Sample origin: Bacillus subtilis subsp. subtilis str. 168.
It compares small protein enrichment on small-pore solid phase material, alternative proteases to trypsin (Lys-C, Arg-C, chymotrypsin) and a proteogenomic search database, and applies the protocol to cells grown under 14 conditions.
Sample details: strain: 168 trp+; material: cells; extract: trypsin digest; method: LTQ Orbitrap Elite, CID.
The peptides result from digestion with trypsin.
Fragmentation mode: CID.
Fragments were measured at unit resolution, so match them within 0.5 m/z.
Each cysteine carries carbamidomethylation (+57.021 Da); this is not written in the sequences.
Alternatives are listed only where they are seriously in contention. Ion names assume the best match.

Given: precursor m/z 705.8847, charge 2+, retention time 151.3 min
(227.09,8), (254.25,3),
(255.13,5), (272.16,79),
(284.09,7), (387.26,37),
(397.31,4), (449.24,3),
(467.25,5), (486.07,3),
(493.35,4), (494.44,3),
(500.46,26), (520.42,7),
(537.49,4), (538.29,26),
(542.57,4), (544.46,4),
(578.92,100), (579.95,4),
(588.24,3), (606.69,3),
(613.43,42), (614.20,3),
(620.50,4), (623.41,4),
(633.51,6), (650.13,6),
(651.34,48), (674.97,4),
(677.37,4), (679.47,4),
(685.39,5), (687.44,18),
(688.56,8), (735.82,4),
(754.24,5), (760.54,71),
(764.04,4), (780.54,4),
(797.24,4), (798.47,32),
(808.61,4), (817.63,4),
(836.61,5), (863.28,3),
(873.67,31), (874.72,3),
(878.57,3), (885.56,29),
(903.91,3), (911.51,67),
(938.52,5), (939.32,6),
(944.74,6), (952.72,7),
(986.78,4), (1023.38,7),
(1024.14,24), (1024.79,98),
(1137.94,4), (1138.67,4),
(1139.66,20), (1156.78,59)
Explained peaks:
- y10^2, 578.92
- b9, 1024.79
- y2, 272.16
- y6, 760.54
- b8, 911.51
- y10, 1156.78
- b6, 651.34
- y5, 613.43
- y3, 387.26
- b7, 798.47
- y7, 873.67
- y4, 500.46
- b5, 538.29
- b10, 1139.66
- a2, 227.09
- b5-H2O, 520.42
- b6-H2O, 633.51
- y8, 944.74
- b4, 467.25
- y10-H2O, 1138.67
- a6, 623.41
- b7-H2O, 780.54
- y7 M+1, 874.72
- y2-H2O, 254.25
- b4-H2O, 449.24
Top candidate: (+26)-DLPDALFIIDPR - good, 90%
PTMs: an acetaldehyde adduct on the N-terminus | Error: -0.4 ppm